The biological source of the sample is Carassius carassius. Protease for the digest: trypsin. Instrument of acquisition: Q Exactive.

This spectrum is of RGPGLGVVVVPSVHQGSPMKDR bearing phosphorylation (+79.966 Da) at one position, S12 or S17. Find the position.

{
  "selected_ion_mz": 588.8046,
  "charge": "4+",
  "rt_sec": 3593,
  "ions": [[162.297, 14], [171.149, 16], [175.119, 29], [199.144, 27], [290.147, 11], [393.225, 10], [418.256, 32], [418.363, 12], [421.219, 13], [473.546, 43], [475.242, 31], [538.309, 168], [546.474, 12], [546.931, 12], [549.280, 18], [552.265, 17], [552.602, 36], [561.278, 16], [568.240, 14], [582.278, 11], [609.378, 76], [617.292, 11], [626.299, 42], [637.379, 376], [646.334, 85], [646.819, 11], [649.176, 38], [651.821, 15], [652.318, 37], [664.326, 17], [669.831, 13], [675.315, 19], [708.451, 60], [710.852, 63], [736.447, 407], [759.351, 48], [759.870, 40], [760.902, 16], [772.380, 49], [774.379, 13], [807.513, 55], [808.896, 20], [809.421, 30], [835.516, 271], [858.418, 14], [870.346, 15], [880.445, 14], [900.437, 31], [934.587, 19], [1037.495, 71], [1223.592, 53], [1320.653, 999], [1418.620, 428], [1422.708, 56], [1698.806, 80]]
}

Site = S17; peptide = RGPGLGVVVVPSVHQGS[Phospho]PMKDR. The observation of y9²⁺ at 568.240, b13²⁺ at 609.378 and y7 at 870.346 is consistent with S17 and inconsistent with S12.

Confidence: very strong
What each peak is: 171.149: int. VV-CO, 175.119: y1, 199.144: int. VV, 290.147: y2, 418.256: b9²⁺, 421.219: int. PSVH, 473.546: y12³⁺, 538.309: b6, 549.280: y4, 568.240: y9²⁺, 609.378: b13²⁺, 637.379: b7, 646.334: y5, 708.451: a8, 736.447: b8, 759.351: y13²⁺, 772.380: y7-H3PO4, 835.516: b9, 858.418: y15²⁺, 870.346: y7, 900.437: y8-H3PO4, 934.587: b10, 1037.495: y9-H3PO4, 1223.592: y11-H3PO4, 1320.653: y12-H3PO4, 1418.620: y12, 1698.806: y15-NH3